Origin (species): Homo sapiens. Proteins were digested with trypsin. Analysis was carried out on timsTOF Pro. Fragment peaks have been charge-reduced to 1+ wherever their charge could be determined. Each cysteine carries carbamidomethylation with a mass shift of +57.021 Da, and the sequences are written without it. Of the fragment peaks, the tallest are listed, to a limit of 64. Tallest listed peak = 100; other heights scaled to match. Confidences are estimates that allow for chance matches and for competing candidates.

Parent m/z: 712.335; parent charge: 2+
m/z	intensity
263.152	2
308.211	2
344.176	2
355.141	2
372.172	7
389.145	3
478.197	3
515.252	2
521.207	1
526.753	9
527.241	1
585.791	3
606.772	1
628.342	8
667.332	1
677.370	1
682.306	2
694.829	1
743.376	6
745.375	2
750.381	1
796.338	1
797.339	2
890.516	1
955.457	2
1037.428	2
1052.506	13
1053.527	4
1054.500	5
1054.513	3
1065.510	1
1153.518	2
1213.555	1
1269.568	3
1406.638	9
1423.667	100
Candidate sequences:
1) [+26.0157]-KGCPPDDIENPR (confidence 55%)
2) none of these (confidence 45%)
Marked peaks: 344.176 a3; 355.141 b3-NH3; 372.172 b3; 515.252 y4; 526.753 y9^2; 606.772 y10^2; 628.342 y5; 743.376 y6; 796.338 b7; 955.457 y8; 1052.506 y9; 1269.568 y11; 1423.667 p